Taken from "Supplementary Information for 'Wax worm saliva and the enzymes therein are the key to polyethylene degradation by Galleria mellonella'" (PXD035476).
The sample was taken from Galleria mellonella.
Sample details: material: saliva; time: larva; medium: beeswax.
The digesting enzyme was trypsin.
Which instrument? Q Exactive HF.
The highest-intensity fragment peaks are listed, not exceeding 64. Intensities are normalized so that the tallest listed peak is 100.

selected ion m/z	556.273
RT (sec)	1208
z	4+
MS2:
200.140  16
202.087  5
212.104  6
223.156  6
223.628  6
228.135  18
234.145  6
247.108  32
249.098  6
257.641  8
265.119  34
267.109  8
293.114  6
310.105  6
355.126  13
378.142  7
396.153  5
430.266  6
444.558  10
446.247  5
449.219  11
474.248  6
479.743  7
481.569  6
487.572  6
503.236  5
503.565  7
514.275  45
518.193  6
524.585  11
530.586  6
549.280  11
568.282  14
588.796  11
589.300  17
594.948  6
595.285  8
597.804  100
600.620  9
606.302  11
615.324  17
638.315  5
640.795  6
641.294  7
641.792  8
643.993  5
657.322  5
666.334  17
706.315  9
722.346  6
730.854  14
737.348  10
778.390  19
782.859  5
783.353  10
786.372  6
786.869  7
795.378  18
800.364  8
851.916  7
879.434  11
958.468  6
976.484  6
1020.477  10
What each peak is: y3 +RDR 446.247; y3 2+ 223.628; y8 2+ 449.219; y10 2+ +TV 549.280; y11 2+ +P 597.804; y12 2+ +H 666.334; y12 3+ 444.558; y13 2+ +E 730.854; y13 3+ 487.572; y14 2+ +E 795.378; y14 3+ 530.586; y15 2+ +L 851.916; y15 3+ 568.282; y16 3+ +N 606.302; y17 3+ +L 643.993; b2 +EY 293.114; y11-H2O 2+ 588.796; y12-H2O 2+ 657.322; y13-NH3 2+ 722.346; y14-H2O 2+ 786.372; b14-H2O 2+ 786.869; a2 265.119; int. LN-CO 200.140; int. LN 228.135; int. EH-H2O 249.098; int. EH 267.109; int. EEH-H2O 378.142; int. EEH 396.153
Candidate: EYLNLEEHPTVGHAADRDR 0.99
Modifications: none; Formula: C94H144N30O33; Calculated monoisotopic mass: 2221.0512 Da; Explained intensity: 52%; Bonds covered: 10 of 18; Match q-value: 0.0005; Observed mass: 2221.063 Da; Stretches of unproven order: E1-Y2, T10-V11, G12-D16, R17-R19